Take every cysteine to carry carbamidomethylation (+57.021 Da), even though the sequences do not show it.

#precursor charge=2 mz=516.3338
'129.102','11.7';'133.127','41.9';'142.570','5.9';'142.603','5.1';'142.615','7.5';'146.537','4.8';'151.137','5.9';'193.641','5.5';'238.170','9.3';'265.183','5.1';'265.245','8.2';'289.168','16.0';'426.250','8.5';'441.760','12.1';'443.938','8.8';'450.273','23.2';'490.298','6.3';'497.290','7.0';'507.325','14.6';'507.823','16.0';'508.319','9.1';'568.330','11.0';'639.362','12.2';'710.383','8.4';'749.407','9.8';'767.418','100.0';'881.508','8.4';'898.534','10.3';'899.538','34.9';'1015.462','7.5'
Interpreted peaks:
| m/z | ion |
|---|---|
| 151.137 | y1 |
| 238.170 | y2 |
| 426.250 | y4 |
| 497.290 | y5 |
| 568.330 | y6 |
| 639.362 | y7 |
| 767.418 | y9 |
| 899.538 | y10 |
| 450.273 | y10++ |
| 265.245 | b2 |
| 133.127 | y1-H2O |
| 749.407 | y9-H2O |
| 441.760 | y10-NH3++ |
| 507.325 | precursor-H2O++ |
| 507.823 | precursor-NH3++ |
Best match: K[+4.0251]K[+4.0251]GAAAATSSK[+4.0251]
Reliability: very high
Other contenders: none
Calculated mass: 1030.6524 Da | Cleavages seen: 8 of 10 | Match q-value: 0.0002 | Protein: Leydig cell tumor 10 kDa protein homolog (C19orf53, Q9UNZ5) | Location: 86-96 | Species: Homo sapiens | Order not shown by the fragments: G3-A4, T8-S9

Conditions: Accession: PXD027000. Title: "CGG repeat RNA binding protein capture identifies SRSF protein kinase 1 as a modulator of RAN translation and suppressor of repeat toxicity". The sample analysed here came from Homo sapiens. Triplex SILAC HEK293T, PP7-tagged RNA baits captured with PCP-3xFLAG on M2 FLAG beads; on-bead DTT reduction and trypsin digestion; 50 cm PepMap C18 nano-LC, 180 min gradient; Orbitrap Fusion. Proteolytic enzyme: trypsin. Measured on Orbitrap Fusion (HCD).